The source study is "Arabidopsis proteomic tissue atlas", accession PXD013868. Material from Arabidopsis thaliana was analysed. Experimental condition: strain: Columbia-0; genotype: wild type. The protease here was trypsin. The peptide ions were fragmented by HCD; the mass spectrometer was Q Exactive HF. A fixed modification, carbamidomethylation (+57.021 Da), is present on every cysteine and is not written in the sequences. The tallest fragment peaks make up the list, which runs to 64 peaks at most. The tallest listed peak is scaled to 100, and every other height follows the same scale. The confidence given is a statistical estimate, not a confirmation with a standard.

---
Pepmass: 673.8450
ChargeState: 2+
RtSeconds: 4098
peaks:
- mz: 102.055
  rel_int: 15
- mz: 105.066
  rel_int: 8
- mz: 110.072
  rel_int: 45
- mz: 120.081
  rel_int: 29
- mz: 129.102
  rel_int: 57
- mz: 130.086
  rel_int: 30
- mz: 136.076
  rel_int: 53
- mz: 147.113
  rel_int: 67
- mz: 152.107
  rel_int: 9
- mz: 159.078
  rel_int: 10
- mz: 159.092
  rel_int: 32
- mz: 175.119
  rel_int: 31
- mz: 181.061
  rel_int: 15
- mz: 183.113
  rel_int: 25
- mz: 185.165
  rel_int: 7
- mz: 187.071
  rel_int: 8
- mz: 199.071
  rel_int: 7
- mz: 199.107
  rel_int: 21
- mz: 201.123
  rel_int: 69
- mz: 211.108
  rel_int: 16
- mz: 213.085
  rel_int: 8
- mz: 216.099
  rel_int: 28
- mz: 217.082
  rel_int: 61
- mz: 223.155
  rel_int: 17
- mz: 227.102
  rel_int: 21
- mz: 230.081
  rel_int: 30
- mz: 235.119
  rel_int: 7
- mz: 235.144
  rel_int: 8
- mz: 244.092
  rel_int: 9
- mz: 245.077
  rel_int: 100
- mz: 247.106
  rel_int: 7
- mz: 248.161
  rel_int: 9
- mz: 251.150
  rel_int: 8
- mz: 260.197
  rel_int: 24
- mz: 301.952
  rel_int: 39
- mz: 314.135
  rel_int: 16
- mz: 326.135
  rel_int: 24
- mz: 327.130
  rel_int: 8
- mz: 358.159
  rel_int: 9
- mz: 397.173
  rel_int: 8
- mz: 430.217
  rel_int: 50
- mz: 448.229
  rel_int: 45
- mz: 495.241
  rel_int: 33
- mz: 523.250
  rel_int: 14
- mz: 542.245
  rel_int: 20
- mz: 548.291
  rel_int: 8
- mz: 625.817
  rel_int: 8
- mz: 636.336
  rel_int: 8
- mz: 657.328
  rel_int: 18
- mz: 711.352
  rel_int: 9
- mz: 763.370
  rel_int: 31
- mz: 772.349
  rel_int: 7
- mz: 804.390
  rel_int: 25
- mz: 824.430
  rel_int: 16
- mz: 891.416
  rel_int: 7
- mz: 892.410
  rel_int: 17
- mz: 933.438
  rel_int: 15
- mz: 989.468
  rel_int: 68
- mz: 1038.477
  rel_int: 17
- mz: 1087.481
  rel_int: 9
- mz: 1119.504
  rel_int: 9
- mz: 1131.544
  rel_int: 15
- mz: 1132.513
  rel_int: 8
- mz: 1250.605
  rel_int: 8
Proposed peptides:
1. PPDNVLYCGALK [70%]
Observed mass: 1345.675 Da
Assigned peaks:
y1 147.113
y1-H2O 129.102
imm. Y 136.076
y1-NH3 130.086
y2 260.197
y7 824.430
b5 523.250
b10 1087.481
y6 711.352
y5 548.291
b6 636.336